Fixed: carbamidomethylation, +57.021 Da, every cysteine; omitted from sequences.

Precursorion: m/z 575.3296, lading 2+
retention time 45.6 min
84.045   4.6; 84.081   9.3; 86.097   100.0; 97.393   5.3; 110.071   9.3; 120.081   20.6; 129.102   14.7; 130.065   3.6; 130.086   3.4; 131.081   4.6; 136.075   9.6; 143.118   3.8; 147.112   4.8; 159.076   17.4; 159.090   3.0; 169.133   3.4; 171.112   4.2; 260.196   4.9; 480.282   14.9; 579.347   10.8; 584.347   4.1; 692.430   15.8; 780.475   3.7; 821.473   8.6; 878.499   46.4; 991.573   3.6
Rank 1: TGLGELVGYLK (99%)
PTMs: none
Mass error: +0.5 ppm
Bond coverage: 8 of 10
Precursor neutral mass: 1148.645 Da
Stretches of unproven order: T1-G2, G8-Y9
Annotated peaks: 84.045 Imm-E-18; 84.081 Imm-K-17; 86.097 Imm-L/I; 129.102 y1-18; 130.086 y1-17; 131.081 a2; 136.075 Imm-Y; 143.118 internal GL-28; 147.112 y1; 159.076 b2; 171.112 internal GL; 260.196 y2; 480.282 y4; 579.347 y5; 692.430 y6; 821.473 y7; 878.499 y8; 991.573 y9

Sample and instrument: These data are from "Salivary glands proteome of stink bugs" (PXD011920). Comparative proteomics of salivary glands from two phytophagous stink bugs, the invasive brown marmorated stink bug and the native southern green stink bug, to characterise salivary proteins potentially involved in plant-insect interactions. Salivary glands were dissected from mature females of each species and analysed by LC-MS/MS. Sample details: material: salivary glands (mature females); extract: soluble protein, trypsin digest. Protease: trypsin. Spectrometer: Q Exactive Plus.